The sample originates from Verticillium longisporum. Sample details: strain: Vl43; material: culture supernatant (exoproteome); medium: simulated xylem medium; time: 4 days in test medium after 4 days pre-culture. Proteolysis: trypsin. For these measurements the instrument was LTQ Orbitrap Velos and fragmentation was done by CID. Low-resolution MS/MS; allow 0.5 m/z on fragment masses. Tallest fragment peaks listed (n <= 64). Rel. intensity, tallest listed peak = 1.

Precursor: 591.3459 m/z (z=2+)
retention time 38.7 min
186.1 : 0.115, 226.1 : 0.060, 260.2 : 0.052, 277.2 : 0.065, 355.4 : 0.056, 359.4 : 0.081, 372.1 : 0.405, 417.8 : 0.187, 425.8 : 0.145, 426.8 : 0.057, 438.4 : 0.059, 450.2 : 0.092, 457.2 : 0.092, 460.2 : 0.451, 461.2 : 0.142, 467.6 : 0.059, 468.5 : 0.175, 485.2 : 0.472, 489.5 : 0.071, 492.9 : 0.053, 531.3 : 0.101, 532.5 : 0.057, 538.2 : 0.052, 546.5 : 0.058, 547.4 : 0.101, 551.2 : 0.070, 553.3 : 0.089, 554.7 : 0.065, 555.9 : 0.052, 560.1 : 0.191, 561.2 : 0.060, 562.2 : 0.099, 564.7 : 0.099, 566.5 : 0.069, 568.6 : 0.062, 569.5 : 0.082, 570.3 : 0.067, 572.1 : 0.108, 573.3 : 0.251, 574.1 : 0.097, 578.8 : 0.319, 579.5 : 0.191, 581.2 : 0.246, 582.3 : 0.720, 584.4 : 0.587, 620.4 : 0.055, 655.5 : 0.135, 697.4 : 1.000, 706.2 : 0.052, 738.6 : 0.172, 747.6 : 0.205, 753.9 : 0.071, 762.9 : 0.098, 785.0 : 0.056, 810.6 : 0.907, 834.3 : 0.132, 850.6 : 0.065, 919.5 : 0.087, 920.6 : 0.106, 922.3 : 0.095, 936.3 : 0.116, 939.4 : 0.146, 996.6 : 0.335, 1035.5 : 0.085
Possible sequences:
- NAGEIIPQVIK: 99%
Elemental formula: C53H92N14O16
Theoretical neutral mass: 1180.6816 Da
Precursor error: -3.7 ppm
Share of listed intensity explained: 50%
Backbone bonds with an ion: 8 of 10
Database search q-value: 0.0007
Marked peaks: y2 at 260.2; y3 at 359.4; y5 at 584.4; y6 at 697.4; y7 at 810.6; y8 at 939.4; y9 at 996.6; b2 at 186.1; b4 at 372.1; b5 at 485.2; b10 at 1035.5; b3-NH3 at 226.1; b6-NH3 at 581.2; a5 at 457.2; prec-H2O^2 at 582.3